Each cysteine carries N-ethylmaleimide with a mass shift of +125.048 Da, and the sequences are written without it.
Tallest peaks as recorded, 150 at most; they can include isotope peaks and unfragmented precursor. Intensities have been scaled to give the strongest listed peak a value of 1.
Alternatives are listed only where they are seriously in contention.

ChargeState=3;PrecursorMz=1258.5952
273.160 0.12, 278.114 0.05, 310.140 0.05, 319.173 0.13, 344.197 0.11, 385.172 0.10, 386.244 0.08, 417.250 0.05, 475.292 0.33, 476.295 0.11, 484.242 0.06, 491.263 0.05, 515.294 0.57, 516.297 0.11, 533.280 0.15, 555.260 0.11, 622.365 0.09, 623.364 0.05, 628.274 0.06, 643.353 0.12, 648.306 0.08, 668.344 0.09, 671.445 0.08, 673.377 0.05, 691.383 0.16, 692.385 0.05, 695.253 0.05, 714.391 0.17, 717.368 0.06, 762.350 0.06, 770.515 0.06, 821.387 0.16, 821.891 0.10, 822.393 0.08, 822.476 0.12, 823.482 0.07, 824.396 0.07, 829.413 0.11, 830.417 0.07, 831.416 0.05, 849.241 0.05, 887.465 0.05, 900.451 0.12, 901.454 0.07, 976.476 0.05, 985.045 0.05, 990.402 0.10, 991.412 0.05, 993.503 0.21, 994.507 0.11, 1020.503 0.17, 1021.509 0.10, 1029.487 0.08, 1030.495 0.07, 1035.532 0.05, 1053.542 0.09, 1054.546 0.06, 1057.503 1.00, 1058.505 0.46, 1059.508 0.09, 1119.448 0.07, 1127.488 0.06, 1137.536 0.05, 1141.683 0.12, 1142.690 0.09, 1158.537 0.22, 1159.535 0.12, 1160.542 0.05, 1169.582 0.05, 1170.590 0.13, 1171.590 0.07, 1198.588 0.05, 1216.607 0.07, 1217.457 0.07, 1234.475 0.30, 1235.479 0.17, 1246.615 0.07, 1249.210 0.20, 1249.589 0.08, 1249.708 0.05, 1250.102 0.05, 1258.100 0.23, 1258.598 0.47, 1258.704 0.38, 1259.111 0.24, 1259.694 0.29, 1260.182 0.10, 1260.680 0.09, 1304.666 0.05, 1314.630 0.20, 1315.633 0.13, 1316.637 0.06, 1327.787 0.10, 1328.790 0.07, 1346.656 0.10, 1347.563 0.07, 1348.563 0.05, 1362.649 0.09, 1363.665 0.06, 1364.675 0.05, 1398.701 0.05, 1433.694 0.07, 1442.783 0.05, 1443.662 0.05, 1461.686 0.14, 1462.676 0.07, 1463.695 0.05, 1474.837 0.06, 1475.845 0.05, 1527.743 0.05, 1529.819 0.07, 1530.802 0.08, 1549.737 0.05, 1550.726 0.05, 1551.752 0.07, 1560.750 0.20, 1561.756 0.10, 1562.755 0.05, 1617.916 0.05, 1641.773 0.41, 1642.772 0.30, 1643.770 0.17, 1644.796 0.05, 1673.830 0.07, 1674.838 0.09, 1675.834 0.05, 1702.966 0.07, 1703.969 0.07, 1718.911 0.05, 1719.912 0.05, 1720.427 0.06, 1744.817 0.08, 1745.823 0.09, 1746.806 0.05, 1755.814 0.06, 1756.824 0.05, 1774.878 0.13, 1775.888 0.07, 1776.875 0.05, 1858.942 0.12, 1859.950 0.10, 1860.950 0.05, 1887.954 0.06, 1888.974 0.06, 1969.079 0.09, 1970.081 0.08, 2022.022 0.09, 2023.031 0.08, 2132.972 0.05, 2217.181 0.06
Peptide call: FTPIYQW(kyn)LYFDALECLPTEGVEEADAQPVGSR (prob. 35%); none of these (prob. 65%)
Peak identities:
mz,ion
319.173,y3
385.172,internal-PTEG
484.242,internal-PTEGV
515.294,y5
516.297,y5 isotope
643.353,y6
714.391,y7
821.387,y16++
821.891,y16++ isotope
822.393,y16++ 2nd isotope
829.413,y8
830.417,y8 isotope
831.416,y8 2nd isotope
900.451,y9
901.454,y9 isotope
1029.487,y10
1030.495,y10 isotope
1035.532,b8-H2O
1053.542,b8
1054.546,b8 isotope
1158.537,y11
1159.535,y11 isotope
1160.542,y11 2nd isotope
1198.588,b9-H2O
1216.607,b9
1258.598,precursor+++
1314.630,y13
1315.633,y13 isotope
1316.637,y13 2nd isotope
1346.656,b10-NH3
1443.662,y14
1461.686,b11-NH3
1549.737,b12
1641.773,y16
1642.772,y16 isotope
1643.770,y16 2nd isotope
1644.796,b13-H2O

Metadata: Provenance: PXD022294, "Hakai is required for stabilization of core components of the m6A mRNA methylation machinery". The sample is from Drosophila melanogaster. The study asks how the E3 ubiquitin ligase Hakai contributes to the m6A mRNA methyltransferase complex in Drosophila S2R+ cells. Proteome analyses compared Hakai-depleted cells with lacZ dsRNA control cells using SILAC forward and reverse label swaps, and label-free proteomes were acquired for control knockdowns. S2R+ cells depleted by dsRNA over 6 days, MG132 for 6 h before RIPA lysis; SILAC heavy/light lysates mixed 1:1, in-gel trypsin digestion, C18 StageTips; LC-MS/MS on Q Exactive Plus, MaxQuant quantification. Protein cleavage by trypsin. Run on Q Exactive Plus, fragmented with HCD.